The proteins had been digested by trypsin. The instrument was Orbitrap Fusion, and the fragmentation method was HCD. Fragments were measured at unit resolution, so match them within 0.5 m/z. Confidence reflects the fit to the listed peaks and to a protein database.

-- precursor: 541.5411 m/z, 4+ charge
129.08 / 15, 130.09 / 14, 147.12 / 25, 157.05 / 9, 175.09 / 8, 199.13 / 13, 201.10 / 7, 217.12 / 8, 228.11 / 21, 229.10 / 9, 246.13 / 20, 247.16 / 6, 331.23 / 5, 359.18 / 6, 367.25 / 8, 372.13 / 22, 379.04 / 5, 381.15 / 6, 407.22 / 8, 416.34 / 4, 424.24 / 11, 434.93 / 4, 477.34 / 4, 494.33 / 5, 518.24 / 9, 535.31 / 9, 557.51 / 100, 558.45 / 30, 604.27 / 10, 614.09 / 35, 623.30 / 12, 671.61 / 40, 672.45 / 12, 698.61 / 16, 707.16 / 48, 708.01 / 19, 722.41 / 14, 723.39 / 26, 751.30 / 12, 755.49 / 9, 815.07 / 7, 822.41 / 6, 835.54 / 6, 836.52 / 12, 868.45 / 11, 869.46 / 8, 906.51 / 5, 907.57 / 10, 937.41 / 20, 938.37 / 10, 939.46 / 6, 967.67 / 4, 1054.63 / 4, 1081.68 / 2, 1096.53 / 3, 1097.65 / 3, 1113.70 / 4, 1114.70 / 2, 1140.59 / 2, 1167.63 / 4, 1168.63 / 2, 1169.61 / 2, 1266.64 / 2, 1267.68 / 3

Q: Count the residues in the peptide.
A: It contains 19 residues.

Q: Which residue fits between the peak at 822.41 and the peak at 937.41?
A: Difference 115.00, in line with aspartate (D) (residue mass 115.03).

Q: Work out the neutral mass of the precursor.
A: 2162.135 Da, obtained as 4 × (m/z − 1.00728).

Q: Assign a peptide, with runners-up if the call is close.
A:
1) KDYQSEADLPIRSPFGIVK	very high, 99%

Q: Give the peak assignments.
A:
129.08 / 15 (y1-H2O), 130.09 / 14 (unassigned), 147.12 / 25 (y1), 157.05 / 9 (unassigned), 175.09 / 8 (unassigned), 199.13 / 13 (unassigned), 201.10 / 7 (unassigned), 217.12 / 8 (unassigned), 228.11 / 21 (y2-H2O), 229.10 / 9 (unassigned), 246.13 / 20 (y2), 247.16 / 6 (unassigned), 331.23 / 5 (unassigned), 359.18 / 6 (y3), 367.25 / 8 (unassigned), 372.13 / 22 (y10(3+)), 379.04 / 5 (unassigned), 381.15 / 6 (unassigned), 407.22 / 8 (b3), 416.34 / 4 (y4), 424.24 / 11 (unassigned), 434.93 / 4 (unassigned), 477.34 / 4 (unassigned), 494.33 / 5 (unassigned), 518.24 / 9 (b4-NH3), 535.31 / 9 (b4), 557.51 / 100 (y10(2+)), 558.45 / 30 (unassigned), 604.27 / 10 (b5-H2O), 614.09 / 35 (y11(2+)), 623.30 / 12 (unassigned), 671.61 / 40 (y12(2+)), 672.45 / 12 (unassigned), 698.61 / 16 (unassigned), 707.16 / 48 (y13(2+)), 708.01 / 19 (unassigned), 722.41 / 14 (unassigned), 723.39 / 26 (a6), 751.30 / 12 (b6), 755.49 / 9 (unassigned), 815.07 / 7 (y15(2+)), 822.41 / 6 (b7), 835.54 / 6 (unassigned), 836.52 / 12 (unassigned), 868.45 / 11 (unassigned), 869.46 / 8 (unassigned), 906.51 / 5 (unassigned), 907.57 / 10 (unassigned), 937.41 / 20 (b8), 938.37 / 10 (b8+i), 939.46 / 6 (unassigned), 967.67 / 4 (unassigned), 1054.63 / 4 (unassigned), 1081.68 / 2 (unassigned), 1096.53 / 3 (unassigned), 1097.65 / 3 (unassigned), 1113.70 / 4 (y10), 1114.70 / 2 (y10+i), 1140.59 / 2 (unassigned), 1167.63 / 4 (unassigned), 1168.63 / 2 (unassigned), 1169.61 / 2 (unassigned), 1266.64 / 2 (unassigned), 1267.68 / 3 (unassigned)

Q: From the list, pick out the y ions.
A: y1, y2, y3, y4, y10, y11, y12, y13 and y15.

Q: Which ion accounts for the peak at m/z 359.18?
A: The signal at m/z 359.18 corresponds to y3, namely the last 3 residues (IVK), charge 1+.

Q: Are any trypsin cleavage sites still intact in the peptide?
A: Missed cleavage count: 2; located after K1 and R12.